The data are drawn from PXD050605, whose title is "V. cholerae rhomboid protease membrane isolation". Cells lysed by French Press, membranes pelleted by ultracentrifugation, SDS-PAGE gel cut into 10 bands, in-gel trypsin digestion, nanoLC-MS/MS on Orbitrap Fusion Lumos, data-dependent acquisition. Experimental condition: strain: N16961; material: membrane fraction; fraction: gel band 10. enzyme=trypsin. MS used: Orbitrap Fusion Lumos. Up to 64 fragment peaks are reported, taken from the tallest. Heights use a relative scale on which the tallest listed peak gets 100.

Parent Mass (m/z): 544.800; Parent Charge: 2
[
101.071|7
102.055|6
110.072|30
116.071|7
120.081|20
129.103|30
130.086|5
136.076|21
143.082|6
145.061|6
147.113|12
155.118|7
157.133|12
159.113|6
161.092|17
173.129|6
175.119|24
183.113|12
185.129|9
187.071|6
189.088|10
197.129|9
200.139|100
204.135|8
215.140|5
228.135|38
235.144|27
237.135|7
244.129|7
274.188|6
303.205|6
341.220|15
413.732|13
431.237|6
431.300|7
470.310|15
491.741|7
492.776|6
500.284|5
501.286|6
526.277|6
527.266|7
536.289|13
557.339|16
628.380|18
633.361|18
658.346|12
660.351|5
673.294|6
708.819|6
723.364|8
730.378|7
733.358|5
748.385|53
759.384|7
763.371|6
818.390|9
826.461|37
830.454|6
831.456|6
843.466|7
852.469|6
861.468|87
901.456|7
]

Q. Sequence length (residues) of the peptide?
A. Residue count: 10.

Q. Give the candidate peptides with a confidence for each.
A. NLLDSDKVGK (very strong)

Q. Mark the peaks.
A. y1-H2O (129.103); y1-NH3 (130.086); y1 (147.113); a2 (200.139); y2 (204.135); b2 (228.135); DK internal (244.129); y3 (303.205); b3 (341.220); y8++ (431.237); y4 (431.300); p-NH3++ (536.289); y6 (633.361); y7-H2O (730.378); y7 (748.385); y8-H2O (843.466); y8 (861.468)

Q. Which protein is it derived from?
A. Outer membrane protein U (ompU, P0C6Q6), residues 317 to 326.

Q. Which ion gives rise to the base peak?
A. m/z 200.139 is assigned as a2, that is, the first 2 residues (NL), charge 1+, minus CO.

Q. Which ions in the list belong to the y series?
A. y1, y2, y3, y4, y6, y7 and y8.